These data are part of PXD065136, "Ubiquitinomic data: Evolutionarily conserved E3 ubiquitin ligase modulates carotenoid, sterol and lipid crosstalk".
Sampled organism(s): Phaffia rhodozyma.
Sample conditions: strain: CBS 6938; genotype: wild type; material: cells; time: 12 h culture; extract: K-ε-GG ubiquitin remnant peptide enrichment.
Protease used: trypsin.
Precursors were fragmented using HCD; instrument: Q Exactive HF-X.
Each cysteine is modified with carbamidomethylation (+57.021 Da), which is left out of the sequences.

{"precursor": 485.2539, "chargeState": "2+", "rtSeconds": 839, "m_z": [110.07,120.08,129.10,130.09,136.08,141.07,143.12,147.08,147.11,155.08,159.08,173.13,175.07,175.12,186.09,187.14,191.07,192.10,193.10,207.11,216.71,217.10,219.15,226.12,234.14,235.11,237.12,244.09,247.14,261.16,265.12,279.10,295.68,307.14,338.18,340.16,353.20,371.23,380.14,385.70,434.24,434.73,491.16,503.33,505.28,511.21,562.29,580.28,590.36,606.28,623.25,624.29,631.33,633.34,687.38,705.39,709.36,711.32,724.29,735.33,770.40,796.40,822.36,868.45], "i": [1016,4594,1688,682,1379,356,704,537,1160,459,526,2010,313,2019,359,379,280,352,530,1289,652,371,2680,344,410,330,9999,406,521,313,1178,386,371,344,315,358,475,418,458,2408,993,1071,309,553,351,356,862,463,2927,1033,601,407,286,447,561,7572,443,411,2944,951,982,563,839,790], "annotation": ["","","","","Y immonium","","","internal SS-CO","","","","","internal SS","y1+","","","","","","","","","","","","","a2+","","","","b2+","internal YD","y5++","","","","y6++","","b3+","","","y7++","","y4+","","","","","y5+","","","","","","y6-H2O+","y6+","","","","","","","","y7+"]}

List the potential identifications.
1) TYDSSLKR: 99%
Another precursor seems to contribute: TVHQNMLK (2+, m/z 485.76): y1+ 147.11, b3+ 338.18, y4+ 505.28, b5+ 580.28, y5+ 633.34, b6+ 711.32, y6+ 770.40